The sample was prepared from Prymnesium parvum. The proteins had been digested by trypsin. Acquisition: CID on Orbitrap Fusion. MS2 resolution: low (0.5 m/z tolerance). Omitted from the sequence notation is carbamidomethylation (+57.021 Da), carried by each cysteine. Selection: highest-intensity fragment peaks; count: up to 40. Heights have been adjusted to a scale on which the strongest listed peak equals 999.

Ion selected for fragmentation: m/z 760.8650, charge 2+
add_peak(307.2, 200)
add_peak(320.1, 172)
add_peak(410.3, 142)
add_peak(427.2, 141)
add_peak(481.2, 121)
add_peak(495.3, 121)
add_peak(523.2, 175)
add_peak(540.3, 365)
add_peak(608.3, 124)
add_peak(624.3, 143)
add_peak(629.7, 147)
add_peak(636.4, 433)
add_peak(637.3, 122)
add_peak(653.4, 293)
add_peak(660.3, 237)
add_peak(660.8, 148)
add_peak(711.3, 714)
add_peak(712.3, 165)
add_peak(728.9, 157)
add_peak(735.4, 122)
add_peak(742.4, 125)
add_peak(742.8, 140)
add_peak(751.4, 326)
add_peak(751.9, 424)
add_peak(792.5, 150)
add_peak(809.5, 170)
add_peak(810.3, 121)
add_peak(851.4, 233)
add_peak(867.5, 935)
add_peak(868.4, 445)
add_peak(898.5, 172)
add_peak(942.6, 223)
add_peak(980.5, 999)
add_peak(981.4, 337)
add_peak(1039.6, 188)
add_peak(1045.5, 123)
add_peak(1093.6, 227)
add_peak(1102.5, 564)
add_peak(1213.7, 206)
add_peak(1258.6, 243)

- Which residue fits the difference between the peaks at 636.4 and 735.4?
  The distance between the peaks is 99.0, which fits the residue mass of valine (V), 99.1.

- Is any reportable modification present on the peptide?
  Yes, the peptide carries oxidation on M6.

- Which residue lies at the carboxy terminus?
  K (lysine).

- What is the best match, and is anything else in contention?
  VYGVGM(ox)YVDSLSSK
P(correct): 99%

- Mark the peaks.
  320.1 -> b3; 523.2 -> y9^2; 636.4 -> y6; 637.3 -> y6+i; 711.3 -> y13^2; 735.4 -> y7; 751.9 -> prec-H2O^2; 867.5 -> b8-H2O; 868.4 -> b8-H2O+i; 898.5 -> y8; 1045.5 -> y9; 1102.5 -> y10; 1258.6 -> y12

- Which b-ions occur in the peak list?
  b3.

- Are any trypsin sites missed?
  The peptide contains none.

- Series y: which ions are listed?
  y6, y7, y8, y9, y10, y12 and y13.